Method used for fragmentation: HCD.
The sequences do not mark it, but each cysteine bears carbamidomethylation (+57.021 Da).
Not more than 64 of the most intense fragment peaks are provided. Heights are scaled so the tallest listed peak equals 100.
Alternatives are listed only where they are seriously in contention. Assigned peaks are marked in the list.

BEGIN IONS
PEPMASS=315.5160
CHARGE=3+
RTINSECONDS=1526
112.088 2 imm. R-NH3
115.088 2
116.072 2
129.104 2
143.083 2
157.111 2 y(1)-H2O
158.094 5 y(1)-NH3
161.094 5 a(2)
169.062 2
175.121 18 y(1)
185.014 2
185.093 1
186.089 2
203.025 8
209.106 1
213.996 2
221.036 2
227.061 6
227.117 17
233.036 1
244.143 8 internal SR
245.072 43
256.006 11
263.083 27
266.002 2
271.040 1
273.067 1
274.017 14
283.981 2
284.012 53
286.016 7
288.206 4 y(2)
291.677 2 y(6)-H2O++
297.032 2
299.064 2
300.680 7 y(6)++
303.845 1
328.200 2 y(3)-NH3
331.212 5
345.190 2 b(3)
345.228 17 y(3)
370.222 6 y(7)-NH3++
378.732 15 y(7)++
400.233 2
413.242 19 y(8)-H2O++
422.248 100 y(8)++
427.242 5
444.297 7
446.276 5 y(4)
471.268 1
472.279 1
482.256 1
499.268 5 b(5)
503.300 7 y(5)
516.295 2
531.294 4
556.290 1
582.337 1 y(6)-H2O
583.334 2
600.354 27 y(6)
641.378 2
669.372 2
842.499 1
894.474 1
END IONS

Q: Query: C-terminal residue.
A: R = arginine.

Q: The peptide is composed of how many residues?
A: The peptide is 9 residues long.

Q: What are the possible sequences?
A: TSRPGTGLR 0.99

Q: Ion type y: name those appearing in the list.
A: y1, y2, y3, y4, y5, y6, y7 and y8.

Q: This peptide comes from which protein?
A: Autoimmune regulator (AIRE, O43918), residues 463 to 471.